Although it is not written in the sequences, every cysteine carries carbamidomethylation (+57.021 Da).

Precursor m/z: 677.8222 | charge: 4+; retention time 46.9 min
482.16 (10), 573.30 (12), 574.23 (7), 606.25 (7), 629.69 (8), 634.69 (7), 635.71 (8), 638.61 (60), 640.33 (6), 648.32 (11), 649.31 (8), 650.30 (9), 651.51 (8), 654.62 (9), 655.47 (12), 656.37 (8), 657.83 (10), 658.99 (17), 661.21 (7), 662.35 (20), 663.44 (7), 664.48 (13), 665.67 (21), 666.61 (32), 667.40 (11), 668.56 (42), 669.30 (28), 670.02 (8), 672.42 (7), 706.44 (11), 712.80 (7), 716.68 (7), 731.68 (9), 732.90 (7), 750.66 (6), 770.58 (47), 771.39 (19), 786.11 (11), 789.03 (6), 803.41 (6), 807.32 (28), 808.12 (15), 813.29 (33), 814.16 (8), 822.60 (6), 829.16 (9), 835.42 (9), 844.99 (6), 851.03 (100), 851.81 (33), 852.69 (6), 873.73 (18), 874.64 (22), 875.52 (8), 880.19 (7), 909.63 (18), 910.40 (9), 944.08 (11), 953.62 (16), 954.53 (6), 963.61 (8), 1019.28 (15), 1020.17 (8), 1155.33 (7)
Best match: SALQYAASVAGLMITTECMVTDLPK plus a calcium ion in place of two protons (+37.947 Da), site not determined
Probability correct: 0.40
Could also be: none of these (prob. 0.60)
Precursor neutral mass: 2707.260 Da
Annotated peaks:
573.30 → y5
672.42 → y6
789.03 → y13++
803.41 → y7
873.73 → b17++ or y15++
909.63 → y16++
953.62 → b18++
963.61 → y8
1019.28 → b19++ or b11
1155.33 → y21++

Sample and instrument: Conditions of this sample: method: intact protein mass, micrOTOF II ESI-TOF. Enzymatic digestion was performed using trypsin. MS/MS fragmentation: CID. Expect fragment mass errors of up to 0.5 m/z.